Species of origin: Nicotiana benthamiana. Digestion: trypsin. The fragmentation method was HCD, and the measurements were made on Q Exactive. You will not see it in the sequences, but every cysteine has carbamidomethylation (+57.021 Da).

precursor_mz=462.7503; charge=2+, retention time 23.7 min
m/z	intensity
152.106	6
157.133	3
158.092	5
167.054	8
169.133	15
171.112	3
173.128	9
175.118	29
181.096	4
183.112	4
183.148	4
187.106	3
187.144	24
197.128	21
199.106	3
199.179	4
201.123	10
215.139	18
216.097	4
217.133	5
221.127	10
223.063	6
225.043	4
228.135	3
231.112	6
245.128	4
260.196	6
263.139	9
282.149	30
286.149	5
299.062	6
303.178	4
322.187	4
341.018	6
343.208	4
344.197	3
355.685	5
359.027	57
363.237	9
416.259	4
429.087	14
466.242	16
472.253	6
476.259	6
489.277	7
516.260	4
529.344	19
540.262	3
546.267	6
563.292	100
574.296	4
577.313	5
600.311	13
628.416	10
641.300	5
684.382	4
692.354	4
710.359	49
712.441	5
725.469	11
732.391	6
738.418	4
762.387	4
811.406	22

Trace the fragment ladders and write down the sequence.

Precursor m/z = 462.7503, charge = 2+, neutral mass = 923.486 Da.

y ions in order from the C-terminus, measured from water plus a proton (19.018):
y1 175.118: +156.100 = R
y2 303.178: +128.060 = Q
y3 466.242: +163.064 = Y
y4 563.292: +97.050 = P
y5 710.359: +147.067 = F
y6 811.406: +101.047 = T
The whole peptide (MH+) lies 113.09 above the last y ion, matching L/I

For the matched peptide, LTFPYQR, the calculated mass is 923.487 Da. The ladders do not distinguish L from I.

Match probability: 99%
Fragment assignments: 158.092 -> y1-NH3, 175.118 -> y1, 187.144 -> a2, 197.128 -> b2-H2O, 215.139 -> b2, 217.133 -> int FP-CO, 245.128 -> int FP, 282.149 -> y4^2, 286.149 -> y2-NH3, 303.178 -> y2, 344.197 -> b3-H2O, 355.685 -> y5^2, 466.242 -> y3, 546.267 -> y4-NH3, 563.292 -> y4, 710.359 -> y5, 811.406 -> y6